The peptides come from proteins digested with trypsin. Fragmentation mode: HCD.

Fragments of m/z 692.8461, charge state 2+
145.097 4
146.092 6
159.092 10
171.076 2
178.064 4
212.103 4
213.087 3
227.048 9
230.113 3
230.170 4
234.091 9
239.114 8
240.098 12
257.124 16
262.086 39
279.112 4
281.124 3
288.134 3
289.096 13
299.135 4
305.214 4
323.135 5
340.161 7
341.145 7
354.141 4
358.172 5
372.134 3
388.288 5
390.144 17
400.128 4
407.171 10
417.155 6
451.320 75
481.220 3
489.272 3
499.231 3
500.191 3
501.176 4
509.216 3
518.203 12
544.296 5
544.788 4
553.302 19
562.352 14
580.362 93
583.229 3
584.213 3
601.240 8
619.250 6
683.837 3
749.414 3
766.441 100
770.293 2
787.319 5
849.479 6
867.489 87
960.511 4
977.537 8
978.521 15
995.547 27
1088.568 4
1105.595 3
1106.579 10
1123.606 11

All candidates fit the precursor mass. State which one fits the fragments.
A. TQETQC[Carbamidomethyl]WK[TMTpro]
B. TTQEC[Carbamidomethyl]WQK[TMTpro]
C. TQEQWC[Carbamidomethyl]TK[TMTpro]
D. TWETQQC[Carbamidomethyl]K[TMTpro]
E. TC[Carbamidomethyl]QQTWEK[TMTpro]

E.

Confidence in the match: 99%
Explained peaks:
451.320 → y1
580.362 → y2
766.441 → y3
867.489 → y4
995.547 → y5
1123.606 → y6
262.086 → b2
390.144 → b3
518.203 → b4
619.250 → b5
562.352 → y2-H2O
749.414 → y3-NH3
849.479 → y4-H2O
977.537 → y5-H2O
978.521 → y5-NH3
489.272 → y5-H2O++
1105.595 → y6-H2O
1106.579 → y6-NH3
553.302 → y6-H2O++
372.134 → b3-H2O
500.191 → b4-H2O
501.176 → b4-NH3
601.240 → b5-H2O
787.319 → b6-H2O
234.091 → a2
683.837 → prec-H2O++
212.103 → int(QT-H2O)
230.113 → int(QT)
257.124 → int(QQ)
288.134 → int(TW)
289.096 → int(C[Carbamidomethyl]Q)
340.161 → int(QQT-H2O)
358.172 → int(QQT)
417.155 → int(C[Carbamidomethyl]QQ)
159.092 → immonium W
305.214 → tag ion